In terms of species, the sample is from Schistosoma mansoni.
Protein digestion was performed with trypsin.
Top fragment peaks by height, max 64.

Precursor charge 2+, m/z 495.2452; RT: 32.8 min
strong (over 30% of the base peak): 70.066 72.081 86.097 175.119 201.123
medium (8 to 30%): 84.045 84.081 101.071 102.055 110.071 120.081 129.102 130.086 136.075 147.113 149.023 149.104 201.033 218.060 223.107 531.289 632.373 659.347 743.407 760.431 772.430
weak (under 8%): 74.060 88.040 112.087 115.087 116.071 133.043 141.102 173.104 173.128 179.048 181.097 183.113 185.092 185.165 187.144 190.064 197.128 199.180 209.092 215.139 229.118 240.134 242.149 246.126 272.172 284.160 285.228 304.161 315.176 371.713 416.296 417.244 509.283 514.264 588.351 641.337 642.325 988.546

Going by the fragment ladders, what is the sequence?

Given a precursor m/z of 495.2452 and a charge of 2+, the neutral mass equals 988.476 Da.

y fragments, read from the C-terminus, starting with one water and one proton (19.018):
y1 175.119: +156.101 = R
y2 304.161: +129.042 = E
y3 417.244: +113.083 = L/I
y4 531.289: +114.045 = N
y5 659.347: +128.058 = Q
y6 772.430: +113.083 = L/I
Beyond the last y ion, up to the whole peptide (MH+): 217.05 = possibly C(+57.02) + G (order not shown)

Partial sequence: <gap 217.05>LQNLER. L is written for L/I.

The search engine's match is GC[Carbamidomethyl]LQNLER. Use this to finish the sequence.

217.05 Da is GC[Carbamidomethyl], whose residues add up to 217.052.
Total: 988.476 Da calculated, 988.476 Da from the precursor.

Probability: 0.99
Interpreted peaks: 175.119 (y1+), 304.161 (y2+), 417.244 (y3+), 531.289 (y4+), 659.347 (y5+), 772.430 (y6+), 218.060 (b2+), 514.264 (y4-NH3+), 641.337 (y5-H2O+), 642.325 (y5-NH3+), 190.064 (a2+), 84.045 (immonium E-H2O), 86.097 (immonium L/I), 101.071 (immonium Q), 102.055 (immonium E), 112.087 (immonium R-NH3), 133.043 (immonium C(cam))